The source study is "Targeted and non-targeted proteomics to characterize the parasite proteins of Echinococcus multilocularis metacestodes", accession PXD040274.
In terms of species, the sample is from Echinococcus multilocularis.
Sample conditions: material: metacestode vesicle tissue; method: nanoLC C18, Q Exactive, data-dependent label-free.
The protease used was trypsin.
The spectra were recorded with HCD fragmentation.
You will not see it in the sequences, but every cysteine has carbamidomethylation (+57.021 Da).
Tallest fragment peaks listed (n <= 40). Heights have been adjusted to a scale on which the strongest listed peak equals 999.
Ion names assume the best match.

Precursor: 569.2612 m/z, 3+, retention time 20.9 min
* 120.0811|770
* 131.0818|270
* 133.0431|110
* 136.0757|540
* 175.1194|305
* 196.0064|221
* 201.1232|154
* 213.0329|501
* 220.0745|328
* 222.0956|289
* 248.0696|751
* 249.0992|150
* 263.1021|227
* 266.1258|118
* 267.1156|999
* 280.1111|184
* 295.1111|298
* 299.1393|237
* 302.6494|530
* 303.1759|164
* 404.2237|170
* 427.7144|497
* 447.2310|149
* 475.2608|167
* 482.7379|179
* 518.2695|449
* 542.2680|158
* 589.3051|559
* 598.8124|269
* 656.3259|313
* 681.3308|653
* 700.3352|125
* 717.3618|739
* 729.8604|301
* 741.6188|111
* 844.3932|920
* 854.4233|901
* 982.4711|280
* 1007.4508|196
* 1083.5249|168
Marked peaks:
m/z 120.0811: imm. F
m/z 133.0431: imm. C(cam)
m/z 175.1194: y1
m/z 220.0745: a2
m/z 248.0696: b2
m/z 263.1021: int. FD
m/z 266.1258: int. QH
m/z 303.1759: y3
m/z 404.2237: y4
m/z 427.7144: y8²⁺
m/z 475.2608: y5
m/z 482.7379: y9-H2O²⁺
m/z 542.2680: y10²⁺
m/z 589.3051: y6
m/z 598.8124: y11²⁺
m/z 656.3259: y12²⁺
m/z 700.3352: y7-NH3
m/z 717.3618: y7
m/z 729.8604: y13²⁺
m/z 854.4233: y8
m/z 982.4711: y9
m/z 1083.5249: y10
Top candidate: SCFDLTQHQNATGAR (prob. 0.99)
Modifications: only the fixed ones
Chemical formula: C69H108N24O25S
Calculated mass: 1704.7638 Da
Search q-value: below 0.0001
Source protein: Glycine--tRNA ligase (EmuJ_000976400, A0A068YIR2)
Order not fixed by the main ion series: S1-C2, G13-A14
Likely co-fragmented peptide: MYYYASNAR, charge 2, m/z 569.75; its peaks: b2 295.1111, y4 447.2310, y5 518.2695, y6 681.3308, y7 844.3932, y8 1007.4508